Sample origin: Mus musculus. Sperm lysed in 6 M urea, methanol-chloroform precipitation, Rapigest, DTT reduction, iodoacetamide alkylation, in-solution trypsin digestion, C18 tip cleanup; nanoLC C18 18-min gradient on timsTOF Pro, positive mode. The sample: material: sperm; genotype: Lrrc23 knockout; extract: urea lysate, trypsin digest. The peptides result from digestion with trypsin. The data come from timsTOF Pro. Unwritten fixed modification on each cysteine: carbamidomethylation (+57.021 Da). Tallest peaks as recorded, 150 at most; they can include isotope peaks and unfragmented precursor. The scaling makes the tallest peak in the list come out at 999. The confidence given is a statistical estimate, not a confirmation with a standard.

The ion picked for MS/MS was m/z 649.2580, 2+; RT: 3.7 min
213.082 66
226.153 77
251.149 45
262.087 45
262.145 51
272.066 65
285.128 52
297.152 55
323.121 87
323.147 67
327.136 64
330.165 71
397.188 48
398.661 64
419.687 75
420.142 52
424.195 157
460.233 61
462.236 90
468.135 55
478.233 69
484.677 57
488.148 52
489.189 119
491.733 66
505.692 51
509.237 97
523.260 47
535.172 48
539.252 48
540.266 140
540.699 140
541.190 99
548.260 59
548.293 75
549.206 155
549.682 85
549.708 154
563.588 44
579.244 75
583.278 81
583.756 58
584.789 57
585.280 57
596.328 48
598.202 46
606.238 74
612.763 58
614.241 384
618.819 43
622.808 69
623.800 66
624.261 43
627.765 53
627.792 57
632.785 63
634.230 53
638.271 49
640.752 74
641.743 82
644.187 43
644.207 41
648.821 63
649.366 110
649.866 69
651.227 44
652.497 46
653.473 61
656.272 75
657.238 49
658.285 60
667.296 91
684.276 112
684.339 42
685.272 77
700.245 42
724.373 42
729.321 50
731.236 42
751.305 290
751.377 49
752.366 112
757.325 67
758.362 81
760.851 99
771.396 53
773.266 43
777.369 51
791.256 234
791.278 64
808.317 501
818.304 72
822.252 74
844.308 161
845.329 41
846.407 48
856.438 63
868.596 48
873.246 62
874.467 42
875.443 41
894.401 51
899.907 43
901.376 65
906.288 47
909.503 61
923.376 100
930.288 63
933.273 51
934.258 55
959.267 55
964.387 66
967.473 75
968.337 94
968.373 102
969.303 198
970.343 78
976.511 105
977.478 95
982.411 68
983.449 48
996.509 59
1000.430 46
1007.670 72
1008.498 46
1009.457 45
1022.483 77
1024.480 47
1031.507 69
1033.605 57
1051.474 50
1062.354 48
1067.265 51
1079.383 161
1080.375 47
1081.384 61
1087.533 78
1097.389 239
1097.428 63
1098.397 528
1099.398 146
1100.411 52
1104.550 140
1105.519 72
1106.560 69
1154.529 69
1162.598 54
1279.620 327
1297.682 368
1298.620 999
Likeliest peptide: SIECGHCFCK
Chance of being right: 99%
Lower-ranked matches: n/a
PTMs: only the fixed ones; Molecular formula: C52H80N16O17S3; Precursor mass error: -2.7 ppm; Explained intensity: 19%; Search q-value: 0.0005; Source protein: E3 ubiquitin-protein ligase TRIM21 (Trim21, Q62191); Location: 32-41; Protein's organism: Mus musculus; Residues whose order the peaks leave open: S1-I2, F8-K10
Ions assigned:
- 808.317: y6
- 614.241: y4
- 751.305: y5
- 1097.389: y8
- 844.308: b7
- 1079.383: y8-H2O
- 549.206: y8^2
- 549.708: y8^2+i
- 540.699: y8-NH3^2
- 684.276: b6
- 968.337: y7
- 640.752: p-NH3^2
- 330.165: b3
- 484.677: y7^2
- 468.135: int. CFC